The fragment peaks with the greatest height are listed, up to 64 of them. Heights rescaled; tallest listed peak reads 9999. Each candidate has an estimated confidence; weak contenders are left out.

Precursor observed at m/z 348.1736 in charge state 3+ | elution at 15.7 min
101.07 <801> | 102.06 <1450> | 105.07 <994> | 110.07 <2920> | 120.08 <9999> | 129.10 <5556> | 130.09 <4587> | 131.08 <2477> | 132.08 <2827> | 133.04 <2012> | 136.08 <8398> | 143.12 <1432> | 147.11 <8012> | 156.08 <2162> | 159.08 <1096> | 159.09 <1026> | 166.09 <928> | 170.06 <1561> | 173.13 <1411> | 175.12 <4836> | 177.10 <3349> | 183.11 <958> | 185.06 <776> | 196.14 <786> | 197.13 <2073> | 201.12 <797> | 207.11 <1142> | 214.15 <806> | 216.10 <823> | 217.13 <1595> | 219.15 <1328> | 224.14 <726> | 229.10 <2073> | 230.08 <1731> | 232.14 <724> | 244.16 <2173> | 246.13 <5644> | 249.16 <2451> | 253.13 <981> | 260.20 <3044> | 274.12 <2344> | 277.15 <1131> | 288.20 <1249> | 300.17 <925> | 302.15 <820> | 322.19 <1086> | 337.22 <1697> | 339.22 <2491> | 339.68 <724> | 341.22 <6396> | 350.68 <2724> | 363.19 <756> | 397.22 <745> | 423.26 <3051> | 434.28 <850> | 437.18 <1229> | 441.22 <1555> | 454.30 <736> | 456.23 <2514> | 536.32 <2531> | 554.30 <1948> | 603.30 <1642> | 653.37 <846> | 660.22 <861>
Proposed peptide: DNIPFSHGR (firm, 99%)
Calculated monoisotopic mass: 1041.4992 Da
Matched intensity: 20%
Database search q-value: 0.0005
Protein match: Lectin-like protein At1g53070 (At1g53070, Q9LNN2)
Position in protein: 64-72
Protein's organism: Arabidopsis thaliana
Stretches of unproven order: D1-N2, S6-H7
Labelled peaks:
immonium H	110.07
immonium F	120.08
y1	175.12
b2	230.08
y2	232.14
y5(2+)	302.15
y6(2+)	350.68
y4	456.23
y5	603.30

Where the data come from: organism=Arabidopsis thaliana. Recorded for this sample: material: anthers; time: flower stage 12-15; genotype: QQS overexpression (35S:QQS-Flag); extract: anti-FLAG immunoprecipitation. Digested with trypsin. Spectra from LTQ, fragmentation method HCD.